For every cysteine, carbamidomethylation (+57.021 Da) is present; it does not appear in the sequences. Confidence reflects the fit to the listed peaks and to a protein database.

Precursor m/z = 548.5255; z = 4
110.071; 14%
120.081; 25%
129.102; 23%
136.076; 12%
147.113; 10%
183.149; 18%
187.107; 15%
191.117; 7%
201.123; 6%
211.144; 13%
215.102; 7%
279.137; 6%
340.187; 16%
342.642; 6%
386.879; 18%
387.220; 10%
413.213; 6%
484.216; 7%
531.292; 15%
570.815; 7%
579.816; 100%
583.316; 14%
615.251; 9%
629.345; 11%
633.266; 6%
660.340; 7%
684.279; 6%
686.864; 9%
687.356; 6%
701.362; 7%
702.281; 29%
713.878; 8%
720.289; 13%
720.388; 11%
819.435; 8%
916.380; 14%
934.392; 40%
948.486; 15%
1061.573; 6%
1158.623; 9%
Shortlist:
  ESREMSVDVPLEVHGLHEK - high
Mods: none
Calculated monoisotopic mass: 2190.0739 Da
Precursor error: -0.5 ppm
Intensity explained: 78%
Neutral mass: 2190.073 Da
Order not fixed by the main ion series: E1-M5, E12-H14, G15-L16, H17-E18
Matched peaks: 147.113 (y1 +K), 413.213 (y3 +HE), 583.316 (y5 +GL), 948.486 (y8 +EVH), 1061.573 (y9 +L), 531.292 (y9^2), 1158.623 (y10 +P), 579.816 (y10^2), 386.879 (y10^3), 629.345 (y11^2 +V), 686.864 (y12^2 +D), 633.266 (b5), 720.289 (b6 +S), 934.392 (b8 +VD), 129.102 (y1-18), 570.815 (y10-18^2), 484.216 (b4-18), 615.251 (b5-18), 702.281 (b6-18), 916.380 (b8-18), 183.149 (int(PL-28)), 187.107 (int(SV)), 211.144 (int(PL)), 215.102 (int(VD)), 340.187 (int(PLE)), 110.071 (imm H)

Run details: Recorded for this sample: run type: standard. The data were collected using HCD fragmentation. The peptides are synthetic standards.